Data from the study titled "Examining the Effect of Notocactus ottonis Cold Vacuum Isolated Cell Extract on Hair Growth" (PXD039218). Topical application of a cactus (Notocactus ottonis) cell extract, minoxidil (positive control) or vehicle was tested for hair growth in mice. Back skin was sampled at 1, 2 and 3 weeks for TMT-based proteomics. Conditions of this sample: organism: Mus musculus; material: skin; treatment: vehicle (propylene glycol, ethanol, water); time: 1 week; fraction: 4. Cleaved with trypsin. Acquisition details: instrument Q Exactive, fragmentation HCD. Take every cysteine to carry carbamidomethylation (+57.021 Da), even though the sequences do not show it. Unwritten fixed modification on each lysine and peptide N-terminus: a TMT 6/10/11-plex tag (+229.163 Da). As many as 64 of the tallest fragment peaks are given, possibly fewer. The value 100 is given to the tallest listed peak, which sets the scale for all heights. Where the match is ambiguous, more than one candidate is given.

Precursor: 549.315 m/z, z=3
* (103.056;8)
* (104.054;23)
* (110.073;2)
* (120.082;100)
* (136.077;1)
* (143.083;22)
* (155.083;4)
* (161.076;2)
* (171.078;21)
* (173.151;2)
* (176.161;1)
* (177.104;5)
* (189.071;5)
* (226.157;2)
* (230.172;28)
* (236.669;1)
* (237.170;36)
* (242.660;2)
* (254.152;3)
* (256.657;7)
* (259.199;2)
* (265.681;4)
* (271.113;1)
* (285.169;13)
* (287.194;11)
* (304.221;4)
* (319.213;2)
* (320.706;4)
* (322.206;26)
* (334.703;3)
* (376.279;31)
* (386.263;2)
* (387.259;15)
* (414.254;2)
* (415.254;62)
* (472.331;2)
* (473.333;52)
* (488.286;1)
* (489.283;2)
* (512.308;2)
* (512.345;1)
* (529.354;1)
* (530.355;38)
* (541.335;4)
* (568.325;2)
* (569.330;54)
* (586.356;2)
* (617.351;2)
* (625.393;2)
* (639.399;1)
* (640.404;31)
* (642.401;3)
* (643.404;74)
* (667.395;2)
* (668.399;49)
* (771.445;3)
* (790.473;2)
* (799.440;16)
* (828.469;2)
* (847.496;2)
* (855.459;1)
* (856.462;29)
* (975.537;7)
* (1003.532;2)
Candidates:
- GQPGVMGFP[Oxidation]GPK (very high)
Formula: C69[13C]8H122N16[15N]2O19S
Calculated monoisotopic mass: 1644.9063 Da
Share of listed intensity explained: 90%
Bond coverage: 11 of 11
Residues the ladder does not order: none
Fragment matches:
m/z 104.054: imm(M)
m/z 120.082: imm(F)
m/z 143.083: internal P[Oxidation]G-CO
m/z 155.083: internal PG
m/z 161.076: internal MG-CO
m/z 171.078: internal P[Oxidation]G
m/z 189.071: internal MG
m/z 230.172: intact tag
m/z 237.170: y(2)++
m/z 254.152: internal PGV
m/z 259.199: a(1)
m/z 265.681: y(3)++
m/z 287.194: b(1)
m/z 322.206: y(4)++
m/z 376.279: y(1)
m/z 387.259: a(2)
m/z 415.254: b(2)
m/z 473.333: y(2)
m/z 512.308: b(3)
m/z 512.345: y(3)-H2O
m/z 530.355: y(3)
m/z 541.335: a(4)
m/z 569.330: b(4)
m/z 625.393: y(4)-H2O
m/z 640.404: a(5)
m/z 643.404: y(4)
m/z 668.399: b(5)
m/z 771.445: a(6)
m/z 790.473: y(5)
m/z 799.440: b(6)
m/z 828.469: a(7)
m/z 847.496: y(6)
m/z 856.462: b(7)
m/z 975.537: a(8)
m/z 1003.532: b(8)